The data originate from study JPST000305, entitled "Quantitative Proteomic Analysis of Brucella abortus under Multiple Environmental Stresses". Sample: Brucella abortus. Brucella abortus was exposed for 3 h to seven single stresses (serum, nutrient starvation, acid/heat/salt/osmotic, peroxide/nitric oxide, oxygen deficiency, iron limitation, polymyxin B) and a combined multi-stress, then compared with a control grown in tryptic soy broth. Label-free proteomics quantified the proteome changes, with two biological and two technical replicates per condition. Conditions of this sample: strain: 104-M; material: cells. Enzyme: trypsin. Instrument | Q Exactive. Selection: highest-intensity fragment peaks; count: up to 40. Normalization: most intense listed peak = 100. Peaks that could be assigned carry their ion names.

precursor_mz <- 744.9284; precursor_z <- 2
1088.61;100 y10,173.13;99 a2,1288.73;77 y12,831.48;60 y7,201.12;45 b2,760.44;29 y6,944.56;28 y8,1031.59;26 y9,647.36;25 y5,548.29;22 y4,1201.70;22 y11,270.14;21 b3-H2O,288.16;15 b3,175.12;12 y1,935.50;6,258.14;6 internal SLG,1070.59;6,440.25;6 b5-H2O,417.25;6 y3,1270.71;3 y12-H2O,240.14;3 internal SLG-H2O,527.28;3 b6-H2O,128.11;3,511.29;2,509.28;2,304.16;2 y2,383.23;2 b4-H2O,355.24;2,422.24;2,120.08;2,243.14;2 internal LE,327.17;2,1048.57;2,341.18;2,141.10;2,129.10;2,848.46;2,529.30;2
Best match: TVSLGSLALVMLER
Estimated confidence: firm
Lower-ranked matches: -
PTMs: none | Chemical formula: C65H117N17O20S | Precursor mass error: +2.7 ppm | Intensity explained: 94% | Bond coverage: 12 of 13 | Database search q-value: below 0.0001 | Source protein: Ubiquinone biosynthesis protein UbiV (ubiV, Q577A5) | Observed mass: 1487.842 Da | Order not fixed by the main ion series: T1-V2